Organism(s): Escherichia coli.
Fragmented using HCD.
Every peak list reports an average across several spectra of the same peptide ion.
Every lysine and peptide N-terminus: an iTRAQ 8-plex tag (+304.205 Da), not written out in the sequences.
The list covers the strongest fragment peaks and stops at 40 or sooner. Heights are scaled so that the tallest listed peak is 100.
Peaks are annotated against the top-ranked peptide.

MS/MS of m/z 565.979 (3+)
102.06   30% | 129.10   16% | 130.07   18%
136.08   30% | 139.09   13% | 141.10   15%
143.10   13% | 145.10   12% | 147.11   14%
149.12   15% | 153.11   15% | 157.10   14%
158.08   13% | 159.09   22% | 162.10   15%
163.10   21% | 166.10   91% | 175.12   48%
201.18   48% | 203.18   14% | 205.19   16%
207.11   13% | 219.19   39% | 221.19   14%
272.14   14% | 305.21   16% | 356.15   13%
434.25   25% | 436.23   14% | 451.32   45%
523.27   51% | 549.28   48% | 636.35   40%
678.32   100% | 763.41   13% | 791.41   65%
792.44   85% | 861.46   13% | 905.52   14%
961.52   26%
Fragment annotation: 175.12 -> y1, 436.23 -> y3, 523.27 -> y4, 636.35 -> y5, 792.44 -> y7, 905.52 -> y8, 434.25 -> b1, 549.28 -> b2, 678.32 -> b3, 791.41 -> b4, 961.52 -> b6, 272.14 -> y2-NH3, 763.41 -> a4, 129.10 -> int(GV-CO), 157.10 -> int(GV), 102.06 -> immonium E, 305.21 -> intact tag
Top candidate: EDELIGVISFNR
Assignment confidence: almost certain
Other possibilities: none in contention
Mods: only the fixed ones | Elemental formula: C68[13C]7H122N19[15N]O24 | Share of listed intensity explained: 54% | Source protein: Ribosomal-protein-serine acetyltransferase (rimL, P13857) | Location: 75-86 | Protein's organism: Escherichia coli | Stretches of unproven order: F10-N11